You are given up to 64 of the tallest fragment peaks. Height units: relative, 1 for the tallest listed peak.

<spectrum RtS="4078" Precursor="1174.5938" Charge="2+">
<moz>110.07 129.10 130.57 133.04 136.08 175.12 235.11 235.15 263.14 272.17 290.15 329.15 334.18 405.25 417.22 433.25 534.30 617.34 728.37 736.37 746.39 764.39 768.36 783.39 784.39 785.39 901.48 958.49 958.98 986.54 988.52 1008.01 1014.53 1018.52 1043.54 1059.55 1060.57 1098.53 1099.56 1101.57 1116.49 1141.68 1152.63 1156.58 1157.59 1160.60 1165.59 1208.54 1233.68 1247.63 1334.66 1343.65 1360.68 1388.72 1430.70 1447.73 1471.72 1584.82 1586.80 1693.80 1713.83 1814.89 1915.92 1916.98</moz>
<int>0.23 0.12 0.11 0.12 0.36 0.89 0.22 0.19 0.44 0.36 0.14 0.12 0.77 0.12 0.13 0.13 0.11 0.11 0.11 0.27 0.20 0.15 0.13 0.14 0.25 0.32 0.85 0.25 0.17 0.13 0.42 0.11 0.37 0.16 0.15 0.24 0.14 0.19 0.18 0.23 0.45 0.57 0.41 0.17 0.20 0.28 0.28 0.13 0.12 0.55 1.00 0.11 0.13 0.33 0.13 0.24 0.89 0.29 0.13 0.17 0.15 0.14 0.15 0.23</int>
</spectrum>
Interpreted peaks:
175.12,y1 +R
290.15,y2 +D
901.48,y9
988.52,y10 +S
1059.55,y11 +A
1160.60,y12 +T
1247.63,y13 +S
1334.66,y14 +S
1471.72,y15 +H
736.37,y15++
1584.82,y16 +L
1814.89,y18 +TE
1008.01,y20++ +VT
1043.54,y21++ +A
263.14,b2 +VY
334.18,b3 +A
433.25,b4 +V
534.30,b5 +T
764.39,b7 +TE
1014.53,b9 +LH
1101.57,b10 +S
1360.68,b13 +STA
1447.73,b14 +S
784.39,y16-NH3++
617.34,b6-H2O
235.15,a2
405.25,a4
986.54,a9
1165.59,parent-H2O++
235.11,internal YA
329.15,internal SPGS
110.07,imm(H)
136.08,imm(Y)
Peptide matches:
- VYAVTTELHSSTASPGSTAVVDR (prob. 99%)
Molecular formula: C100H162N28O37
Monoisotopic mass: 2347.1656 Da
Bonds covered: 14 of 22
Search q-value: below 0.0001
From protein: Endoplasmic reticulum transmembrane protein (CAALFM_C202410WA, A0A1D8PGL1)
Location: 69-91
Organism: Candida albicans
Order not fixed by the main ion series: V1-Y2, T6-E7, P15-V21

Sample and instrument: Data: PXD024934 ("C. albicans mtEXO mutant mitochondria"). Source species: Candida albicans. Recorded for this sample: material: isolated mitochondria; extract: FASP trypsin digest. Peptides were produced with trypsin as the protease. Recorded with HCD fragmentation (instrument: LTQ Orbitrap Elite).